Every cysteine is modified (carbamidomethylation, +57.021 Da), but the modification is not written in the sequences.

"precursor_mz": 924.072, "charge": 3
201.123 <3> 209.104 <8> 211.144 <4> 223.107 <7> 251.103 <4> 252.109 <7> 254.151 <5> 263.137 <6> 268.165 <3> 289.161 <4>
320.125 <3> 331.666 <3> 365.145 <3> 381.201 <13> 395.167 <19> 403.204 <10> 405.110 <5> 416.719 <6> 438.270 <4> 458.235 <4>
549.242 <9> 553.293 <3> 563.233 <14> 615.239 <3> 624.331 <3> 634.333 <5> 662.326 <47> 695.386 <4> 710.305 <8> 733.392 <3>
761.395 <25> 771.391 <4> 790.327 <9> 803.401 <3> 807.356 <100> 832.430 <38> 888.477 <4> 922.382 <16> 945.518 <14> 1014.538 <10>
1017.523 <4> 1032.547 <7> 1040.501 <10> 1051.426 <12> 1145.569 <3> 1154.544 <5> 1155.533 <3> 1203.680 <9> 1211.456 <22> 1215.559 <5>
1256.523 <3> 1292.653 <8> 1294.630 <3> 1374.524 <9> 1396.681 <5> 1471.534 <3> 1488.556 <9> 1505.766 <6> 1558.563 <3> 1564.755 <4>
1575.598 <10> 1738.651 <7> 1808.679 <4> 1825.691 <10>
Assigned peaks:
807.36	y_6
662.33	b_7
832.43	b_9
761.40	b_8
1211.46	y_9
395.17	b_4
922.38	y_7
945.52	b_10
563.23	y_4
381.20	b_8(2+)
1051.43	y_8
1014.54	b_11-H2O
1575.60	y_12
403.20	y_3
1825.69	y_14
549.24	b_6
790.33	y_6-NH3
1374.52	y_10
1488.56	y_11
710.31	y_5
209.10	b_2
1032.55	b_11
223.11	internal-SY-CO
1738.65	y_13
416.72	b_9(2+)
634.33	a_7
405.11	internal-CED
1396.68	b_14
289.16	y_2
438.27	internal-PGLVA
1808.68	y_14-NH3
251.10	internal-SY
365.15	internal-YSN
201.12	internal-IS
1471.53	y_11-NH3
1558.56	y_12-NH3
331.67	b_7(2+)
268.17	internal-PGL
Best match: HAADPGLVAISYSNYCEDPFCNNR [almost certain]
Mods: only the fixed ones | Monoisotopic mass: 2769.1911 Da | Intensity explained: 80% | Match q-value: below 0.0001 | Residues the ladder does not order: H1-A2, A3-D4, P5-G6, N23-R24

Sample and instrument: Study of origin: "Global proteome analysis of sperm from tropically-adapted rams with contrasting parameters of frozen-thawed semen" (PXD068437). Sample: Ovis aries. Label-free shotgun proteomics of sperm from tropically adapted hair rams classified as high or low semen freezability based on the loss of post-thaw motility. Each ram contributed two pooled sperm samples, from odd- and even-numbered collection days, each run in technical duplicate. The aim was to find proteins linked to sperm cryotolerance. The proteins had been digested by trypsin. Spectra were acquired on Q Exactive Plus.